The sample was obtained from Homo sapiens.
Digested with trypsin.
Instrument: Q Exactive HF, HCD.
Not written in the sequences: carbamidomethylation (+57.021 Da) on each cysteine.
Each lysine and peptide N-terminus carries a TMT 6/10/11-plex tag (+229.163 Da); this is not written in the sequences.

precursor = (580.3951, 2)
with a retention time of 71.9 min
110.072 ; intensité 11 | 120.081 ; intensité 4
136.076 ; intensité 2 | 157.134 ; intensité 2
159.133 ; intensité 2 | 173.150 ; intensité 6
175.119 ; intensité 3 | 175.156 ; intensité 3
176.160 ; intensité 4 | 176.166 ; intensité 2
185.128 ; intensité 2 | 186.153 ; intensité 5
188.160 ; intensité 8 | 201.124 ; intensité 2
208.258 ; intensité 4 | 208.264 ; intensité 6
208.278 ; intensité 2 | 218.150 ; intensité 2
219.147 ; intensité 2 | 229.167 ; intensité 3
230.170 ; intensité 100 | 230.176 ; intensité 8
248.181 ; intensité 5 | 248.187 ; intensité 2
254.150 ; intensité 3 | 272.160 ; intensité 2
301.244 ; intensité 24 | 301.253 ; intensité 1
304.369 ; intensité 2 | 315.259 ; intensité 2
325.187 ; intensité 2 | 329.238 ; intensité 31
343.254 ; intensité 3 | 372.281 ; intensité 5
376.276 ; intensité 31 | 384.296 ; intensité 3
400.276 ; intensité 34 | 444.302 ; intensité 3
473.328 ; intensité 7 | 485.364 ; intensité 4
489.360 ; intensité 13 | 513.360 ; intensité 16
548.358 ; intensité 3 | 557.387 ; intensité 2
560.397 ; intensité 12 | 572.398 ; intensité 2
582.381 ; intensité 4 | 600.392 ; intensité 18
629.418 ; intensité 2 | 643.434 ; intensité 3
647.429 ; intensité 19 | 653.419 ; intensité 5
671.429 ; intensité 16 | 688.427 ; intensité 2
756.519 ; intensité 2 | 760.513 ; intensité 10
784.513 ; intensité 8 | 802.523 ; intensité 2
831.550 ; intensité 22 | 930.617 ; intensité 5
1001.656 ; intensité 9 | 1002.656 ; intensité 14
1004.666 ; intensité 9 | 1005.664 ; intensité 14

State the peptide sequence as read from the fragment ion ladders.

The precursor has m/z 580.3951 and charge 2+, which gives a neutral mass of 1158.776 Da.

y ions: C-terminus first, starting mass water plus a proton (19.018):
y1 376.276: +357.258 = K(+229.16)
y2 489.360: +113.084 = L/I
y3 560.397: +71.037 = A
y4 647.429: +87.032 = S
y5 760.513: +113.084 = L/I
y6 831.550: +71.037 = A
From the end of the y ladder to the whole peptide (MH+): 328.23 = V with the terminal +229.16

b series, read from the N-terminus, starting from a proton (1.007):
b1 329.238: +328.231 = V with the terminal +229.16
b2 400.276: +71.038 = A
b3 513.360: +113.084 = L/I
b4 600.392: +87.032 = S
b5 671.429: +71.037 = A
b6 784.513: +113.084 = L/I
Whole peptide (MH+, less water) minus the last b ion: 357.26 = K(+229.16)

The peptide in the match is VALSALK, at 1158.774 Da by calculation. The ladders do not distinguish L from I.

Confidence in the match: 99%
Interpreted peaks:
157.134	int(AL-CO)
185.128	int(AL)
201.124	int(LS)
230.170	tag ion
254.150	int(ALS-H2O)
272.160	int(ALS)
301.244	a1
329.238	b1
372.281	a2
376.276	y1
400.276	b2
485.364	a3
489.360	y2
513.360	b3
560.397	y3
572.398	a4
582.381	b4-H2O
600.392	b4
629.418	y4-H2O
643.434	a5
647.429	y4
653.419	b5-H2O
671.429	b5
756.519	a6
760.513	y5
784.513	b6
831.550	y6